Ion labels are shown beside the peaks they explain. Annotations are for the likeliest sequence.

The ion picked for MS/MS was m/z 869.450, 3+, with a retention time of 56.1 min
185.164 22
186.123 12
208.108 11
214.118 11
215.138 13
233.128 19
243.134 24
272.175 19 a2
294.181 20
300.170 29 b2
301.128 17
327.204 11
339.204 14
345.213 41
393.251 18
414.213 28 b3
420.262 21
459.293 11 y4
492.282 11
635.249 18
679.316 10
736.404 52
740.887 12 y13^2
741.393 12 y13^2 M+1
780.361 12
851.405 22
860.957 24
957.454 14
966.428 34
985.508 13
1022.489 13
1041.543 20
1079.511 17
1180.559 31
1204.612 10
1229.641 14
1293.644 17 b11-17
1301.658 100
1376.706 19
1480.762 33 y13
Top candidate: IWNVIELEEPSEEDLTHILAQK - 60%
Measured neutral mass: 2605.328 Da
Likely also present: QPLVPYSFAPFFPTK [z=2] - 339.204 = b3; 345.213 = y3; 492.282 = y4; 736.404 = y6; 1041.543 = y9; 1301.658 = y11

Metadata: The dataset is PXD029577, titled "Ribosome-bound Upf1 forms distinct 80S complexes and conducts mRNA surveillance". Species sampled: Saccharomyces cerevisiae. Sample details: method: Orbitrap Fusion Lumos, C-terminal FLAG tag dataset. The digesting enzyme was trypsin.